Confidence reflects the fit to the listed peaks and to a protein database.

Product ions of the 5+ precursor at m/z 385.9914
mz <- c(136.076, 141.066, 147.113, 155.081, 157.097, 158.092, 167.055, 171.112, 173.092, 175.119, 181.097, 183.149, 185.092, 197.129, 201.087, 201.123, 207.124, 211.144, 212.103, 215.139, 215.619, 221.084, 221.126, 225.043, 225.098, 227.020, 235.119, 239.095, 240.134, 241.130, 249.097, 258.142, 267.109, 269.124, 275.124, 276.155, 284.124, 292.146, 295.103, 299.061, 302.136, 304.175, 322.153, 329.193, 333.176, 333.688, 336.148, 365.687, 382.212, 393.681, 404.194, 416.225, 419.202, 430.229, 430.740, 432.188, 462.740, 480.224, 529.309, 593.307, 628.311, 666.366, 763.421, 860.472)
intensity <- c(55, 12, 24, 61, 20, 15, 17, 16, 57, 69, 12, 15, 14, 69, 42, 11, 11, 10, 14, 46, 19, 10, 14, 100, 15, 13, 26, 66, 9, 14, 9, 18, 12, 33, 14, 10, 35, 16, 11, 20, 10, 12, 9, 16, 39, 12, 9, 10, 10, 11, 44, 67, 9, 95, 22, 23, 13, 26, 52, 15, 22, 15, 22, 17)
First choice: AELPTEHHSPPHLSAM[Oxidation]R [0.90]
PTMs: oxidation on M16
Formula: C82H128N26O26S
Share of listed intensity explained: 29%
Measured neutral mass: 1924.921 Da
What each peak is:
m/z 158.092: y1-NH3
m/z 173.092: a2
m/z 175.119: y1
m/z 201.087: b2
m/z 322.153: y2
m/z 329.193: y3-CH4SO
m/z 333.688: y6-CH4SO++
m/z 365.687: y6++
m/z 416.225: y4-CH4SO
m/z 430.740: y8-CH4SO++
m/z 462.740: y8++
m/z 480.224: y4
m/z 529.309: y5-CH4SO
m/z 593.307: y5
m/z 666.366: y6-CH4SO
m/z 763.421: y7-CH4SO
m/z 860.472: y8-CH4SO

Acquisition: The peptides come from proteins digested with trypsin. How were the ions fragmented? By HCD.